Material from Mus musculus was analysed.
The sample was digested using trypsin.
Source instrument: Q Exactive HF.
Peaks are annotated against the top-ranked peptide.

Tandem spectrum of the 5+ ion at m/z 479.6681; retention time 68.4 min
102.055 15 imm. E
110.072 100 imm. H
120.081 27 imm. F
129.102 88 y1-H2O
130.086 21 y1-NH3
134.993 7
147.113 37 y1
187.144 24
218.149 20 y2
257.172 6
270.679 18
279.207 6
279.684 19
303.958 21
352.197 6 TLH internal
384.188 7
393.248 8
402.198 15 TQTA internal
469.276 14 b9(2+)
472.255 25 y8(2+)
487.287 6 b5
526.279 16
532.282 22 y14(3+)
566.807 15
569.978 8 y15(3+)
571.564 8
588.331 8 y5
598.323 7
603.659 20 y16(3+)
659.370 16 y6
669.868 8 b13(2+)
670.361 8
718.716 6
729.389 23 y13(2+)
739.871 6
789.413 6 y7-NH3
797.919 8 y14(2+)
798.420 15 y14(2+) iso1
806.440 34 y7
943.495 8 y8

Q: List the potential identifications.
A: IKTGSVTLHTQTAIHFAEQLAK (confident)

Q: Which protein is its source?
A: RNA 3'-terminal phosphate cyclase (RtcA, Q9D7H3), residues 312 to 333.

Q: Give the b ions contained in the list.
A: b5, b9 and b13.

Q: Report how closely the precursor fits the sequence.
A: Calculated m/z 479.6686 implies an error of -1.1 ppm.